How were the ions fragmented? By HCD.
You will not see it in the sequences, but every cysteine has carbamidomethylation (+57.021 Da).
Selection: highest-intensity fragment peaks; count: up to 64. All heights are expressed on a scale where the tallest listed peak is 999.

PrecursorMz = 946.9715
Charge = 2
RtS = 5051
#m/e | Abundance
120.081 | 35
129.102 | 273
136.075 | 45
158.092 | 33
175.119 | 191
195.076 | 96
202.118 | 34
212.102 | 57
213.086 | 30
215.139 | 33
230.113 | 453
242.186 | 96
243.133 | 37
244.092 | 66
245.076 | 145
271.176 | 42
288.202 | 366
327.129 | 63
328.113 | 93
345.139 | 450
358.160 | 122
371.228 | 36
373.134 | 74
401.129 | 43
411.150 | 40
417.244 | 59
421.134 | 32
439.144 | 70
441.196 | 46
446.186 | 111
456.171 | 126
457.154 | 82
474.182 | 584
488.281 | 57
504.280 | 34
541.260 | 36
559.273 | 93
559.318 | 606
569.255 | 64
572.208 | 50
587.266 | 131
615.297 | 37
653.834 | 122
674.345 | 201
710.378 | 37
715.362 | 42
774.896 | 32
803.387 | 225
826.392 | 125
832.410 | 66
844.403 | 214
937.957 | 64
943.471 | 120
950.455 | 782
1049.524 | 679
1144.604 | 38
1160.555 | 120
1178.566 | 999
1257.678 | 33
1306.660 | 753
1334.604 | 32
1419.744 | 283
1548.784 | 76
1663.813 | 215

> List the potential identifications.
1. TQDELKEVFEDAAEIR (99%)

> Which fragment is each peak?
1178.566  y10+
950.455  y8+
1306.660  y11+
1049.524  y9+
559.318  y5+
474.182  b4+
230.113  b2+
345.139  b3+
288.202  y2+
1419.744  y12+
803.387  y7+
1663.813  y14+
844.403  b7+
674.345  y6+
175.119  y1+
245.076  int. DE
587.266  b5+
456.171  b4-H2O+
826.392  b7-H2O+
358.160  int. DEL
653.834  y11++
943.471  b8+
1160.555  y10-H2O+
446.186  a4+
242.186  int. LK
328.113  b3-NH3+
559.273  a5+
457.154  b4-NH3+
1548.784  y13+
373.134  int. QDE
244.092  int. QD
832.410  y14++
937.957  p-H2O++
569.255  b5-H2O+
327.129  b3-H2O+
417.244  y3+
488.281  y4+
212.102  b2-H2O+
271.176  y2-NH3+
715.362  b6+
710.378  y12++
243.133  int. EL
371.228  int. ELK
120.081  imm(F)
202.118  a2+
504.280  int. KEVF
215.139  int. EL-CO
158.092  y1-NH3+
1334.604  b11+
774.896  y13++
213.086  b2-NH3+